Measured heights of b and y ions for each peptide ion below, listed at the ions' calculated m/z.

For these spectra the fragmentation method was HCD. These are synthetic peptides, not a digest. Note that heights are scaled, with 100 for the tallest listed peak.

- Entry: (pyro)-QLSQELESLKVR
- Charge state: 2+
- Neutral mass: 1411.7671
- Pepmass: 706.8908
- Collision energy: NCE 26
# m/z	rel_int	Annotation
175.12	36	y1
225.12	5	b2
274.19	31	y2
312.16	14	b3
402.28	36	y3
422.77	9	y7^2
440.21	35	b4
487.29	9	y8^2
515.37	17	y4
551.32	19	y9^2
569.26	90	b5
594.83	63	y10^2
602.40	76	y5
682.34	27	b6
731.44	100	y6
811.38	8	b7
844.53	95	y7
898.42	3	b8
973.57	61	y8
1101.63	6	y9
1238.66	14	b11
$$$$

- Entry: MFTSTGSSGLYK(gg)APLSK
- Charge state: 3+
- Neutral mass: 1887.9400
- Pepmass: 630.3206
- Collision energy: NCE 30
# m/z	rel_int	Annotation
147.11	26	y1
234.14	43	y2
279.12	41	b2
380.16	11	b3
444.28	100	y4
460.76	25	y7^2
515.32	72	y5
661.36	8	y12^2
711.88	20	y13^2
755.40	15	y14^2
757.46	44	y6
805.92	35	y15^2
879.46	13	y16^2
920.52	65	y7
1090.63	30	y9
1177.66	19	y10
1264.69	10	y11
$$$$

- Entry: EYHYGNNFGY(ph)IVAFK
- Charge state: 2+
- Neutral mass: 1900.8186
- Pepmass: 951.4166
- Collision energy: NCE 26
# m/z	rel_int	Annotation
147.11	14	y1
294.18	30	y2
365.22	30	y3
430.17	47	b3
464.29	10	y4
593.24	13	b4
663.23	11	b10^2
804.83	10	b13^2
805.36	100	y13^2
877.42	10	y7
886.90	29	y14^2
1252.58	10	y10
1309.60	53	y11
1472.66	33	y12
1608.65	10	b13
$$$$

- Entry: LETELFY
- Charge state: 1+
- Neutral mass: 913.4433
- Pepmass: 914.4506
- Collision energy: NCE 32
# m/z	rel_int	Annotation
243.13	91	b2
329.15	32	y2
344.18	100	b3
473.22	59	b4
586.31	15	b5
$$$$

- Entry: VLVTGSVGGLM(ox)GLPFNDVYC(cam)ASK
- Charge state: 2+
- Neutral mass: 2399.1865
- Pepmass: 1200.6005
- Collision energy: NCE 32
# m/z	rel_int	Annotation
147.11	3	y1
213.16	42	b2
234.14	16	y2
305.18	15	y3
312.23	13	b3
413.28	6	b4
465.21	38	y4
470.30	2	b5
557.33	13	b6
628.28	44	y5
656.40	3	b7
727.34	14	y6
770.44	3	b9
842.37	11	y7
883.52	3	b10
956.41	14	y8
1030.56	2	b11
1103.48	3	y9
1200.54	100	y10
1370.64	14	y12
$$$$

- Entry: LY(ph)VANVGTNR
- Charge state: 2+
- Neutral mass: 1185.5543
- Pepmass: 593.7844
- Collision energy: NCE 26
# m/z	rel_int	Annotation
175.12	6	y1
289.16	5	y2
357.12	100	b2
390.21	6	y3
447.23	82	y4
456.19	49	b3
527.23	20	b4
537.24	7	y9^2
546.30	25	y5
641.27	16	b5
660.34	50	y6
731.38	71	y7
740.34	21	b6
797.36	2	b7
830.45	85	y8
1073.48	20	y9
$$$$

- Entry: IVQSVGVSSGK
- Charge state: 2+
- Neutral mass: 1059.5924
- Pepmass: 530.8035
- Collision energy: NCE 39
# m/z	rel_int	Annotation
147.11	47	y1
204.13	31	y2
213.16	29	b2
291.17	40	y3
341.22	12	b3
378.20	96	y4
477.27	20	y5
534.29	100	y6
633.36	32	y7
720.39	59	y8
848.45	18	y9
947.52	10	y10
$$$$

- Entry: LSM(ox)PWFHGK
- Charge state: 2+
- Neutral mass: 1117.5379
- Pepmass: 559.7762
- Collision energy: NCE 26
# m/z	rel_int	Annotation
147.11	4	y1
201.12	8	b2
204.13	8	y2
341.19	9	y3
348.16	6	b3
386.20	6	y6^2
458.21	2	b7^2
459.72	30	y7^2
488.26	8	y4
503.23	19	y8^2
674.34	5	y5
771.39	100	y6
915.42	4	b7
918.43	11	y7
1005.46	11	y8
$$$$

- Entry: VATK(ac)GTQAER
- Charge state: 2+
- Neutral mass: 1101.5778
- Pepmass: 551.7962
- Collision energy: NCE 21
# m/z	rel_int	Annotation
171.11	12	b2
175.12	6	y1
272.16	10	b3
304.16	4	y2
375.20	7	y3
416.22	7	y7^2
442.27	10	b4
466.74	100	y8^2
499.29	3	b5
502.26	18	y9^2
503.26	6	y4
600.34	2	b6
604.30	6	y5
661.33	44	y6
728.39	2	b7
799.43	2	b8
831.43	14	y7
928.47	3	b9
932.48	19	y8
1003.52	3	y9
$$$$

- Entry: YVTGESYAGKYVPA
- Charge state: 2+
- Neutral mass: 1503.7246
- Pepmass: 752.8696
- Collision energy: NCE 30
# m/z	rel_int	Annotation
187.11	100	y2
263.14	15	b2
286.18	3	y3
364.19	4	b3
550.25	2	b5
634.36	2	y6
637.28	2	b6
705.39	2	y7
800.35	2	b7
868.46	1	y8
871.38	3	b8
928.40	2	b9
1056.50	20	b10
1141.55	2	y11
1219.56	14	b11
1242.60	4	y12
1318.63	17	b12
$$$$

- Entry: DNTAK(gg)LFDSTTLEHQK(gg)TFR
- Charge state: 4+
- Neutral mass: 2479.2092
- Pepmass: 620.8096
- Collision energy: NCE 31
# m/z	rel_int	Annotation
175.12	7	y1
230.08	33	b2
322.19	4	y2
331.12	11	b3
379.20	2	b6^2
397.22	3	y5^2
402.16	3	b4
423.24	9	y3
425.23	2	y9^3
465.75	20	y6^2
510.24	2	b8^2
530.27	14	y7^2
586.81	29	y8^2
637.34	61	y9^2
644.30	8	b5
665.37	14	y4
687.86	42	y10^2
693.69	20	y15^3
717.37	9	y16^3
731.38	74	y11^2
751.05	5	y17^3
757.38	13	b6
788.89	100	y12^2
793.43	18	y5
844.40	8	b14^2
862.42	53	y13^2
918.97	26	y14^2
930.49	21	y6
1040.03	3	y15^2
1059.53	15	y7
1172.62	3	y8
1273.66	2	y9
$$$$

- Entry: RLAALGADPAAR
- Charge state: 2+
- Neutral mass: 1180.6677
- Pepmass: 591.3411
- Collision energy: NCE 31
# m/z	rel_int	Annotation
175.12	8	y1
414.25	100	y4
657.33	1	y7
768.44	85	b8
912.49	1	y10
936.53	2	b10
1007.56	2	b11
1025.57	2	y11
$$$$

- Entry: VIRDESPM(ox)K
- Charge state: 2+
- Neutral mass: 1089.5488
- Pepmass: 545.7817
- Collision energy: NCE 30
# m/z	rel_int	Annotation
147.11	38	y1
213.16	5	b2
294.15	8	y2
350.68	6	b6^2
369.26	6	b3
391.20	36	y3
399.21	26	b7^2
439.71	2	y7^2
472.73	10	b8^2
478.23	21	y4
484.29	34	b4
496.25	5	y8^2
607.28	10	y5
613.33	39	b5
700.36	100	b6
722.30	8	y6
797.42	5	b7
878.40	7	y7
944.45	42	b8
$$$$